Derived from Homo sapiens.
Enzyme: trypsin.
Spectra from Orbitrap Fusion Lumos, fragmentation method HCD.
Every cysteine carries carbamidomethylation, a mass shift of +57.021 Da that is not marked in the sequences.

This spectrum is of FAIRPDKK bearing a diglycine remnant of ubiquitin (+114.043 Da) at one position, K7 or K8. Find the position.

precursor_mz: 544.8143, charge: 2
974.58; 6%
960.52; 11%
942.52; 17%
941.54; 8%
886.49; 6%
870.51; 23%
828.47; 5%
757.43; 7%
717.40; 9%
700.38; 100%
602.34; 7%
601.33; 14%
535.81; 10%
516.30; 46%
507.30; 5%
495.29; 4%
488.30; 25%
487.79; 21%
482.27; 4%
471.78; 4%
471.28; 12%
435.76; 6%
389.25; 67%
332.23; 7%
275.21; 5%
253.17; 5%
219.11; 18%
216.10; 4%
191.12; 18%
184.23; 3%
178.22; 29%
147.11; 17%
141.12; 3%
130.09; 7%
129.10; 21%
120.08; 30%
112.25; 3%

There is a fit between y1 at 147.11 and b7 at 942.52 and K7, and none between y1 at 147.11 and b7 at 942.52 and K8. The modified site is K7, giving FAIRPDK(+114.04)K.

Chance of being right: 0.99
Peak labels: 147.11 y1 | 389.25 y2 | 601.33 y4 | 757.43 y5 | 870.51 y6 | 435.76 y6²⁺ | 941.54 y7 | 471.28 y7²⁺ | 219.11 b2 | 488.30 b4 | 700.38 b6 | 942.52 b7 | 129.10 y1-H2O | 130.09 y1-NH3 | 191.12 a2 | 535.81 p-H2O²⁺ | 482.27 internal-IRPD | 120.08 imm. F